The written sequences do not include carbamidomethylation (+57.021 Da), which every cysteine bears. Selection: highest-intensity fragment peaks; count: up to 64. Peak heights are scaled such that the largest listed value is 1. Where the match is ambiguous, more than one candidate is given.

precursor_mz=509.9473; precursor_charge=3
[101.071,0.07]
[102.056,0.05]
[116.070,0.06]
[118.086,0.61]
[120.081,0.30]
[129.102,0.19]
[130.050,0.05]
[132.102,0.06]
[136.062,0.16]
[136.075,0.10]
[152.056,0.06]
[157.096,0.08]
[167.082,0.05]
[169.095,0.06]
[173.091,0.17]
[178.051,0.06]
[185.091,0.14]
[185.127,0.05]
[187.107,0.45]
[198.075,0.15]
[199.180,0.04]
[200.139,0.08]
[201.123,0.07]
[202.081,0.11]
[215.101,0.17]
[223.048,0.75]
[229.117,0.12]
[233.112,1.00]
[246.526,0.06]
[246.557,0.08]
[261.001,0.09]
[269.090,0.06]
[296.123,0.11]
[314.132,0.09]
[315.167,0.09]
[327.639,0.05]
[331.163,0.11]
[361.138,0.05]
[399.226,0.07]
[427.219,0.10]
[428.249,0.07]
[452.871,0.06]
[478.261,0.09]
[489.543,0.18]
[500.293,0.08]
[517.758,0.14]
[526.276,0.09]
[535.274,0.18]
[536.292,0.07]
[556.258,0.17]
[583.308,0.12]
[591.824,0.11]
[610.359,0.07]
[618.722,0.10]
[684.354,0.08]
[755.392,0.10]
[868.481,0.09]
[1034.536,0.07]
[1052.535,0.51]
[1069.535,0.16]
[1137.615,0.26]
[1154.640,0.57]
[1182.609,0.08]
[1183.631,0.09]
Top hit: PSELEKALSNLIDV, 99%
Modifications: none
Chemical formula: C67H114N16O24
Calculated mass: 1526.8192 Da
Mass error: +0.6 ppm
Intensity explained: 48%
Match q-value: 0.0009
Protein's organism: Mus musculus
Neutral mass: 1526.820 Da
Order taken from the database: P1-S2
What each peak is:
| m/z | ion |
|---|---|
| 118.086 | y1 |
| 233.112 | y2 |
| 185.091 | b2 |
| 314.132 | b3 |
| 427.219 | b4 |
| 556.258 | b5 |
| 684.354 | b6 |
| 755.392 | b7 |
| 868.481 | b8 |
| 478.261 | b9^2 |
| 1069.535 | b10 |
| 535.274 | b10^2 |
| 591.824 | b11^2 |
| 215.101 | y2-H2O |
| 167.082 | b2-H2O |
| 296.123 | b3-H2O |
| 1052.535 | b10-NH3 |
| 526.276 | b10-H2O^2 |
| 583.308 | b11-NH3^2 |
| 157.096 | a2 |
| 185.127 | internal AL |
| 200.139 | internal KA |
| 201.123 | internal LS |
| 202.081 | internal SN |
| 229.117 | internal ID |
| 315.167 | internal LSN |
| 428.249 | internal LSNL |
| 102.056 | Imm-E |

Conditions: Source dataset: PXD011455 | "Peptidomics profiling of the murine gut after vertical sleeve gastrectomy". Material from Mus musculus was analysed. The study asks whether raised plasma GLP-1 and PYY after bariatric surgery come from changes in gut hormone production. Peptides were profiled in stomach, intestinal regions and pancreas of mice after vertical sleeve gastrectomy or sham surgery. Sample conditions: extract: 80% acetonitrile supernatant, HLB solid phase extraction, reduced and alkylated peptides. The samples were not digested with a protease. Run on Q Exactive.